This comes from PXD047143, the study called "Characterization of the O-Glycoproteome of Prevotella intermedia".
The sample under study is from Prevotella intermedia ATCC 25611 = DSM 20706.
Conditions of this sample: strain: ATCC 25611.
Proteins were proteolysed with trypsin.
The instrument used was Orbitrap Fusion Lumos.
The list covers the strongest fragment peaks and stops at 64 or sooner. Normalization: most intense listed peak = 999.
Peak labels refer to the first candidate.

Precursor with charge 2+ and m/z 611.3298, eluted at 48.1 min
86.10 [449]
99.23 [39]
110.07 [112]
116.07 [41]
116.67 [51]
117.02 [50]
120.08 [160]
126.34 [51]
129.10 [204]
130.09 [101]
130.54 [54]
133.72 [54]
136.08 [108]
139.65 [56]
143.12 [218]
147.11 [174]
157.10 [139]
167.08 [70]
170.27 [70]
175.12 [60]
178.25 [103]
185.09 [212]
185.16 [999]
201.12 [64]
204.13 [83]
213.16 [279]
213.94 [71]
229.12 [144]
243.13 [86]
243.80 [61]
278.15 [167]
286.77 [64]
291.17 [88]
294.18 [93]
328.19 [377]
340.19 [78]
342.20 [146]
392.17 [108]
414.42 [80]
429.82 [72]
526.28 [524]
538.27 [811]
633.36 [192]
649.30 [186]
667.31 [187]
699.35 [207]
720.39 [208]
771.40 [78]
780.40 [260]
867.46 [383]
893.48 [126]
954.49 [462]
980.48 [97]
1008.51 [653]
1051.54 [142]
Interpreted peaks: [(147.11, "y1 +K"), (294.18, "y2 +F"), (633.36, "y5 +PEL"), (720.39, "y6 +S"), (867.46, "y7 +F"), (954.49, "y8 +S"), (1051.54, "y9 +P"), (526.28, "y9^2+"), (129.10, "y1-18"), (130.09, "y1-17"), (143.12, "a2"), (340.19, "int. PEL"), (86.10, "immonium L/I"), (120.08, "immonium F")]
Possible identities:
  GLPSFSPELFK, near certain
PTMs: none | Theoretical neutral mass: 1220.6441 Da | Error: +0.8 ppm | Explained intensity: 33% | Bond coverage: 7 of 10 | Source protein: Peptide chain release factor 3 (prfC, A0A2M8TSS5) | Protein positions: 382-392 | Protein's organism: Prevotella intermedia | Neutral mass: 1220.645 Da | Stretches of unproven order: G1-L2, P7-L9
Another precursor seems to contribute: VIDLLEPYMK (2+, m/z 610.83): b2 213.16, y2 278.15, b3 328.19, y4 538.27, y5 667.31, y6 780.40, y7 893.48, y8 1008.51